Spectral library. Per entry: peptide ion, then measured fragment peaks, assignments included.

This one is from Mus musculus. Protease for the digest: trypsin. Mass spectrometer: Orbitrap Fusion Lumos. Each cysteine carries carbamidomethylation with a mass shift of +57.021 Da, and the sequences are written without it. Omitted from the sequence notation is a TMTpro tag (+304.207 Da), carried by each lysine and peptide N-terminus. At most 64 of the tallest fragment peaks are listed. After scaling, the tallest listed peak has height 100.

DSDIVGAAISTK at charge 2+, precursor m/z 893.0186
mz 116.530 intensity 23
mz 116.541 intensity 20
mz 117.695 intensity 24
mz 185.093 intensity 26
mz 230.173 intensity 46
mz 252.136 intensity 29
mz 305.213 intensity 39 = intact tag
mz 352.239 intensity 21
mz 364.227 intensity 25
mz 392.250 intensity 29 = a1
mz 420.243 intensity 37 = b1
mz 451.324 intensity 34 = y1
mz 580.839 intensity 26
mz 616.355 intensity 50
mz 622.302 intensity 100 = b3
mz 639.402 intensity 67 = y3
mz 665.885 intensity 36
mz 666.397 intensity 29
mz 666.901 intensity 30
mz 735.389 intensity 46 = b4
mz 834.466 intensity 64 = b5
mz 1033.544 intensity 37 = b8
mz 1146.638 intensity 25 = b9
mz 1160.137 intensity 23
mz 1302.790 intensity 33
mz 1303.780 intensity 45
mz 1331.765 intensity 34
Conf.: firm

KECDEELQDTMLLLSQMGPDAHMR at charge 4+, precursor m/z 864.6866
mz 101.072 intensity 15 = Imm-Q
mz 102.056 intensity 6 = Imm-E
mz 104.053 intensity 16 = Imm-M
mz 110.072 intensity 11 = Imm-H
mz 159.092 intensity 8
mz 175.120 intensity 14 = y1
mz 199.073 intensity 9
mz 216.099 intensity 7 = int SQ
mz 217.139 intensity 7
mz 227.176 intensity 7 = int LL
mz 230.171 intensity 14
mz 244.094 intensity 17 = int QD
mz 327.131 intensity 8
mz 351.730 intensity 15
mz 400.755 intensity 6
mz 426.195 intensity 7 = y3-17
mz 443.220 intensity 6 = y3
mz 451.319 intensity 7
mz 513.803 intensity 7 = b3^2
mz 514.258 intensity 38 = y4
mz 571.317 intensity 24 = b4^2
mz 605.398 intensity 11
mz 619.983 intensity 7
mz 635.837 intensity 27 = b5^2
mz 686.357 intensity 8
mz 691.395 intensity 9
mz 699.852 intensity 8
mz 700.357 intensity 100 = b6^2
mz 701.351 intensity 22
mz 702.456 intensity 9
mz 726.346 intensity 16 = y6
mz 727.331 intensity 9
mz 742.898 intensity 10
mz 756.900 intensity 68 = b7^2
mz 765.410 intensity 9
mz 766.356 intensity 7
mz 783.362 intensity 49 = y7
mz 799.511 intensity 9
mz 820.933 intensity 28 = b8^2
mz 846.949 intensity 7
mz 878.446 intensity 57 = b9^2
mz 906.460 intensity 7
mz 906.960 intensity 14
mz 907.467 intensity 18
mz 914.400 intensity 26 = y8
mz 915.415 intensity 19
mz 919.962 intensity 53 = b10-18^2
mz 928.970 intensity 56 = b10^2
mz 980.482 intensity 7
mz 985.476 intensity 8 = b11-18^2
mz 985.992 intensity 18 = b11-17^2
mz 994.497 intensity 16 = b11^2
mz 1004.559 intensity 12
mz 1005.547 intensity 10
mz 1025.453 intensity 13 = y9-17
mz 1039.544 intensity 8
mz 1042.468 intensity 11 = y9
mz 1051.036 intensity 12 = b12^2
mz 1129.487 intensity 34 = y10
mz 1242.587 intensity 15 = y11
mz 1243.583 intensity 16 = y11+i
mz 1356.678 intensity 10 = b18-18^2
mz 1358.671 intensity 8
mz 1573.801 intensity 6
Conf.: firm

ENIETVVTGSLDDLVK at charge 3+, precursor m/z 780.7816
mz 102.056 intensity 15 = Imm-E
mz 110.072 intensity 27
mz 120.081 intensity 24
mz 136.077 intensity 11
mz 159.092 intensity 8
mz 169.135 intensity 5
mz 173.130 intensity 12 = int TV-28
mz 183.113 intensity 5 = int TV-18
mz 187.145 intensity 6
mz 195.076 intensity 5
mz 197.129 intensity 6
mz 201.125 intensity 19 = int TV
mz 213.089 intensity 17
mz 228.099 intensity 6
mz 230.171 intensity 22
mz 305.217 intensity 15 = intact tag
mz 323.227 intensity 11
mz 331.196 intensity 7
mz 344.146 intensity 7 = int LDD
mz 395.719 intensity 12
mz 418.302 intensity 9
mz 420.243 intensity 15
mz 428.725 intensity 6
mz 434.257 intensity 8 = b1
mz 437.238 intensity 30
mz 446.242 intensity 21
mz 451.323 intensity 100 = y1
mz 486.773 intensity 26
mz 533.330 intensity 8
mz 548.303 intensity 37 = b2
mz 550.390 intensity 58 = y2
mz 562.353 intensity 10
mz 564.405 intensity 7
mz 565.366 intensity 9
mz 571.240 intensity 5
mz 595.837 intensity 7
mz 618.384 intensity 21
mz 633.391 intensity 10 = a3
mz 634.375 intensity 12
mz 661.387 intensity 48 = b3
mz 663.478 intensity 11 = y3
mz 665.446 intensity 5
mz 678.452 intensity 16
mz 709.421 intensity 17
mz 747.458 intensity 6
mz 778.512 intensity 9 = y4
mz 789.450 intensity 6
mz 790.432 intensity 44 = b4
mz 804.460 intensity 22
mz 856.496 intensity 19
mz 873.470 intensity 56 = b5-18
mz 891.477 intensity 56 = b5
mz 893.530 intensity 19 = y5
mz 903.522 intensity 9
mz 962.550 intensity 9 = a6
mz 969.565 intensity 6
mz 972.535 intensity 16 = b6-18
mz 973.552 intensity 5
mz 974.578 intensity 16
mz 975.565 intensity 9
mz 990.544 intensity 41 = b6
mz 1089.615 intensity 24 = b7
mz 1233.679 intensity 6
mz 1235.709 intensity 5
Conf.: firm

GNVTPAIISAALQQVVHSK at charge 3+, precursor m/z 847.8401
mz 110.072 intensity 39 = Imm-H
mz 110.080 intensity 3
mz 120.081 intensity 9
mz 136.077 intensity 4
mz 169.098 intensity 4
mz 175.119 intensity 6
mz 230.172 intensity 16
mz 233.180 intensity 5
mz 253.121 intensity 3
mz 282.183 intensity 3 = int PAI
mz 305.215 intensity 10 = intact tag
mz 323.227 intensity 10
mz 329.696 intensity 4 = y3-17^2
mz 338.704 intensity 4
mz 365.206 intensity 4
mz 387.232 intensity 5
mz 387.741 intensity 4 = y4^2
mz 390.305 intensity 10
mz 418.301 intensity 40
mz 422.748 intensity 11
mz 427.268 intensity 5
mz 432.262 intensity 5
mz 441.263 intensity 6
mz 447.288 intensity 6
mz 451.322 intensity 13 = y1
mz 476.279 intensity 5 = b2
mz 479.290 intensity 11
mz 490.800 intensity 4
mz 520.295 intensity 3
mz 535.836 intensity 4
mz 537.375 intensity 4
mz 538.353 intensity 17 = y2
mz 547.355 intensity 5 = a3
mz 560.374 intensity 11
mz 565.368 intensity 17
mz 570.344 intensity 6
mz 575.351 intensity 10 = b3
mz 595.567 intensity 3
mz 605.860 intensity 4
mz 622.390 intensity 80
mz 622.511 intensity 6
mz 654.882 intensity 5
mz 675.410 intensity 23 = y3
mz 676.404 intensity 25 = b4
mz 707.478 intensity 53
mz 735.475 intensity 100
mz 735.639 intensity 6
mz 744.462 intensity 8
mz 774.487 intensity 8 = y4
mz 820.562 intensity 11
mz 844.489 intensity 19 = b6
mz 873.539 intensity 3 = y5
mz 957.573 intensity 11 = b7
mz 984.574 intensity 5 = y6-17
mz 1070.672 intensity 4 = b8
Conf.: firm

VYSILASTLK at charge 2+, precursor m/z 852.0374
mz 101.072 intensity 10
mz 110.072 intensity 5
mz 120.081 intensity 58
mz 136.076 intensity 14 = Imm-Y
mz 159.093 intensity 21
mz 173.150 intensity 7
mz 175.119 intensity 6
mz 230.171 intensity 47
mz 233.181 intensity 5
mz 248.196 intensity 6
mz 255.111 intensity 6
mz 299.139 intensity 7
mz 305.216 intensity 41 = intact tag
mz 323.227 intensity 10
mz 327.132 intensity 6
mz 346.178 intensity 7
mz 376.292 intensity 33 = a1
mz 388.288 intensity 7
mz 392.249 intensity 10
mz 404.284 intensity 70 = b1
mz 449.272 intensity 10
mz 450.319 intensity 8
mz 451.322 intensity 100 = y1
mz 521.357 intensity 12
mz 522.359 intensity 56
mz 539.347 intensity 5
mz 564.404 intensity 17 = y2
mz 567.349 intensity 31 = b2
mz 626.389 intensity 6 = a3
mz 636.373 intensity 12 = b3-18
mz 654.380 intensity 63 = b3
mz 665.460 intensity 18 = y3
mz 708.442 intensity 15
mz 739.469 intensity 16 = a4
mz 749.463 intensity 21
mz 750.432 intensity 6
mz 752.488 intensity 25 = y4
mz 753.909 intensity 29
mz 767.465 intensity 49 = b4
mz 810.430 intensity 5
mz 810.928 intensity 44
mz 822.478 intensity 6
mz 823.522 intensity 27 = y5
mz 870.466 intensity 43
mz 878.481 intensity 10
mz 880.551 intensity 46 = b5
mz 883.968 intensity 7
mz 884.462 intensity 33
mz 920.014 intensity 22
mz 934.000 intensity 27
mz 936.612 intensity 19 = y6
mz 951.584 intensity 30 = b6
mz 993.540 intensity 8
mz 1007.526 intensity 8
mz 1036.043 intensity 5
mz 1038.624 intensity 9 = b7
mz 1121.657 intensity 13 = b8-18
mz 1136.724 intensity 6 = y8
mz 1299.799 intensity 9 = y9
mz 1350.675 intensity 5
mz 1352.700 intensity 5
mz 1546.941 intensity 11
mz 1547.964 intensity 12
mz 1584.800 intensity 5
Conf.: firm

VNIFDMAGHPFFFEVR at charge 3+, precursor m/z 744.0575
mz 104.053 intensity 12 = Imm-M
mz 110.072 intensity 100 = Imm-H
mz 120.081 intensity 34 = Imm-F
mz 136.077 intensity 3
mz 159.092 intensity 9
mz 167.094 intensity 12 = int GH-28
mz 169.135 intensity 4
mz 175.120 intensity 24 = y1
mz 195.089 intensity 7 = int GH
mz 197.130 intensity 5
mz 199.181 intensity 5
mz 200.141 intensity 4
mz 201.126 intensity 3
mz 216.099 intensity 3
mz 217.135 intensity 11 = int PF-28
mz 230.171 intensity 9
mz 245.130 intensity 14 = int PF
mz 263.105 intensity 6 = int FD
mz 267.149 intensity 4 = int FF-28
mz 274.189 intensity 18 = y2
mz 295.146 intensity 6 = int FF
mz 305.215 intensity 11 = intact tag
mz 310.215 intensity 3
mz 376.291 intensity 4 = a1
mz 392.199 intensity 11 = int PFF
mz 404.286 intensity 18 = b1
mz 418.302 intensity 7
mz 424.191 intensity 3 = int FFE
mz 447.290 intensity 5
mz 451.323 intensity 10
mz 500.291 intensity 4
mz 511.268 intensity 3
mz 517.373 intensity 8
mz 518.328 intensity 34 = b2
mz 539.268 intensity 3 = int PFFF
mz 550.298 intensity 4 = y4
mz 560.375 intensity 7
mz 603.417 intensity 8 = a3
mz 616.439 intensity 8
mz 631.414 intensity 26 = b3
mz 668.317 intensity 5
mz 697.363 intensity 10 = y5
mz 710.937 intensity 7
mz 760.454 intensity 4
mz 767.986 intensity 4
mz 778.480 intensity 5 = b4
mz 795.996 intensity 5
mz 830.542 intensity 3
mz 834.468 intensity 3
mz 844.441 intensity 10 = y6
mz 893.510 intensity 36 = b5
mz 924.469 intensity 5 = y7-17
mz 933.553 intensity 7
mz 941.494 intensity 59 = y7
mz 1024.549 intensity 7 = b6
mz 1046.641 intensity 3
mz 1059.637 intensity 8
mz 1095.596 intensity 6 = b7
mz 1096.582 intensity 5
mz 1135.568 intensity 7 = y9
mz 1136.586 intensity 6
mz 1152.602 intensity 7 = b8
mz 1206.630 intensity 5
mz 1337.656 intensity 4 = y11
Conf.: firm